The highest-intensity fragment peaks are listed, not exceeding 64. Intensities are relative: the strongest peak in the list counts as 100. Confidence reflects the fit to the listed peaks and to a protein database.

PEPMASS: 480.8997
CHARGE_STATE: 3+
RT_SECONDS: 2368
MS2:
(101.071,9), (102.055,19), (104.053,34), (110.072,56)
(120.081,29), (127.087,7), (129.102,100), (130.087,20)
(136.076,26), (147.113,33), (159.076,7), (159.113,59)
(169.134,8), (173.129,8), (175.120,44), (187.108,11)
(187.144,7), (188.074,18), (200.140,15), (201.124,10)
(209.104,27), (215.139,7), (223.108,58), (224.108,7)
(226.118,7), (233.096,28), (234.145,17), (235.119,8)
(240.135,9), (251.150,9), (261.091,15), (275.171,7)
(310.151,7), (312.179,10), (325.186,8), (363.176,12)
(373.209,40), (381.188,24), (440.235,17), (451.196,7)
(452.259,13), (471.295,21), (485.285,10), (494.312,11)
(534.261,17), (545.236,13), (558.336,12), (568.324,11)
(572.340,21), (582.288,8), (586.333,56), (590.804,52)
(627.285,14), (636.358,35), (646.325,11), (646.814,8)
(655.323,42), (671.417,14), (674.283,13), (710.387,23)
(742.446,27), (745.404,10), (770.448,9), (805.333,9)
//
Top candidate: MELC(+57.02)RDPVQHR (0.99)
Mods: carbamidomethylation on C4 | Monoisotopic mass: 1439.6762 Da | Backbone bonds with an ion: 7 of 10 | Source protein: Tektin (DPMN_034403, A0A9D4M8L3) | Protein positions: 427-437 | Observed mass: 1439.677 Da | Peptide ends: one end was not made by the enzyme | Stretches of unproven order: C4-D6, P7-V8
Fragment assignments: {"175.120": "y1+", "312.179": "y2+", "440.235": "y3+", "636.358": "y5+", "534.261": "y8++", "590.804": "y9++", "655.323": "y10++", "261.091": "b2+", "805.333": "b6+", "582.288": "y9-NH3++", "646.325": "y10-H2O++", "646.814": "y10-NH3++", "233.096": "a2+", "325.186": "int. PVQ", "101.071": "Imm-Q", "102.055": "Imm-E", "104.053": "Imm-M", "110.072": "Imm-H"}

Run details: The origin of the sample is Dreissena rostriformis bugensis. The sample: material: digestive gland. Peptides were generated by digestion with trypsin. The mass spectrometer was Q Exactive HF-X.